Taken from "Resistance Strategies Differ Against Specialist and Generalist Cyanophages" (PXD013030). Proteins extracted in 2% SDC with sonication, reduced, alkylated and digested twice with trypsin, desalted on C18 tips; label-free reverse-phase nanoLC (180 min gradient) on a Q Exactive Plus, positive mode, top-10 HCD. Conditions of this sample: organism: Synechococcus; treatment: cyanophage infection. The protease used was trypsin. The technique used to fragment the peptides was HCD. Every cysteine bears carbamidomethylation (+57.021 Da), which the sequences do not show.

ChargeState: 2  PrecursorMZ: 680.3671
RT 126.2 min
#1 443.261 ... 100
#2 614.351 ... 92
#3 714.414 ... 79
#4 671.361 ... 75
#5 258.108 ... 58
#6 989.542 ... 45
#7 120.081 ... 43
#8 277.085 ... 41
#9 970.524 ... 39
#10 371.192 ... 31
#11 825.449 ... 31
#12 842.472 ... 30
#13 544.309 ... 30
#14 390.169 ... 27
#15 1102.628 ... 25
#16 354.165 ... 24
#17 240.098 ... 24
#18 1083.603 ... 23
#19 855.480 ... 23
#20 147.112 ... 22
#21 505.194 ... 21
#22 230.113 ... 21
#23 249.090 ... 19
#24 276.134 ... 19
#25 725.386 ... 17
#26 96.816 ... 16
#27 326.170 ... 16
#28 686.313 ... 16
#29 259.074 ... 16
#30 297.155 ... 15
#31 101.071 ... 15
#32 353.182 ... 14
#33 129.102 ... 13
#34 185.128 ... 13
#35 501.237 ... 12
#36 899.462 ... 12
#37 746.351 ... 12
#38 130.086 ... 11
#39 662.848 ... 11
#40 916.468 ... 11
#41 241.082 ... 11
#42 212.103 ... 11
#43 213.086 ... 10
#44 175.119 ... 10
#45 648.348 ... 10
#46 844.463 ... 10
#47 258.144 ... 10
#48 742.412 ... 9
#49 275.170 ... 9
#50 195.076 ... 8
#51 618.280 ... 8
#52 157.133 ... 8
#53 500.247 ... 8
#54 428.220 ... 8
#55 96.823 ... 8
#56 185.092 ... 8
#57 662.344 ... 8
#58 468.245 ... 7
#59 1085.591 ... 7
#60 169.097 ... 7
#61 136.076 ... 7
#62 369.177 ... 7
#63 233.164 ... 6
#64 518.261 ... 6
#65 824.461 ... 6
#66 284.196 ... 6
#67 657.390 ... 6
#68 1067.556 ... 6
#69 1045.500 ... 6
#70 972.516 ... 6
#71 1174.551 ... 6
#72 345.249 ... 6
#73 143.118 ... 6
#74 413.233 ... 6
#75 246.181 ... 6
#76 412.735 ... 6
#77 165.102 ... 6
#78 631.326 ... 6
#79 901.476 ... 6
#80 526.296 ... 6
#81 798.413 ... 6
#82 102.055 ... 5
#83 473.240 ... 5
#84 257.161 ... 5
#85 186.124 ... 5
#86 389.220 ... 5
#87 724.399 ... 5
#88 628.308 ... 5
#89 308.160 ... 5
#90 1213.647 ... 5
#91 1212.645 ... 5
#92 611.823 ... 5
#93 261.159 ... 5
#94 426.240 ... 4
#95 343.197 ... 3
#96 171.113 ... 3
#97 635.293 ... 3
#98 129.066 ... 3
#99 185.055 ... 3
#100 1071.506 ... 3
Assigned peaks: 101.071 [a1] | 102.055 [imm E] | 120.081 [imm F] | 129.102 [y1-H2O] | 130.086 [y1-NH3] | 143.118 [int(GL-CO)] | 147.112 [y1] | 169.097 [int(PA)] | 171.113 [int(GL)] | 230.113 [a2] | 233.164 [int(IF-CO)] | 240.098 [b2-H2O] | 241.082 [b2-NH3] | 257.161 [y2-H2O] | 258.108 [b2] | 258.144 [y2-NH3] | 261.159 [int(IF)] | 275.170 [y2] | 276.134 [int(FQ)] | 297.155 [int(PAQ)] | 343.197 [a3] | 353.182 [b3-H2O] | 354.165 [b3-NH3] | 371.192 [b3] | 389.220 [int(IFQ)] | 412.735 [y8-H2O++] | 413.233 [y8-H2O++ iso1] | 443.261 [y4] | 500.247 [b4-H2O] | 501.237 [b4-NH3] | 518.261 [b4] | 526.296 [y5-H2O] | 544.309 [y5] | 628.308 [b5-H2O] | 657.390 [y6] | 671.361 [p-H2O++] | 686.313 [b6-NH3] | 714.414 [y7] | 798.413 [b7-H2O] | 824.461 [y8-H2O] | 825.449 [y8-NH3] | 842.472 [y8] | 899.462 [b8-H2O] | 972.516 [y9-NH3] | 989.542 [y9] | 1067.556 [b10-H2O] | 1085.591 [y10-NH3] | 1102.628 [y10] | 1213.647 [y11-H2O]
Candidates, best first:
- QEIFQGLTPAQK (99%)
Modifications: none
Elemental formula: C61H98N16O19
Theoretical neutral mass: 1358.7194 Da
Precursor mass error: +0.2 ppm
Bonds covered: 9 of 11
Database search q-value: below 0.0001
Measured neutral mass: 1358.720 Da
Likely interfering peptide: M[Oxidation]ELDLQPGDVVK, 2+, precursor 680.34. Ions: 246.181 [y2] | 277.085 [b2] | 345.249 [y3] | 390.169 [b3] | 505.194 [b4] | 614.351 [y6] | 618.280 [b5] | 742.412 [y7] | 970.524 [y9] | 1083.603 [y10] | 1212.645 [y11]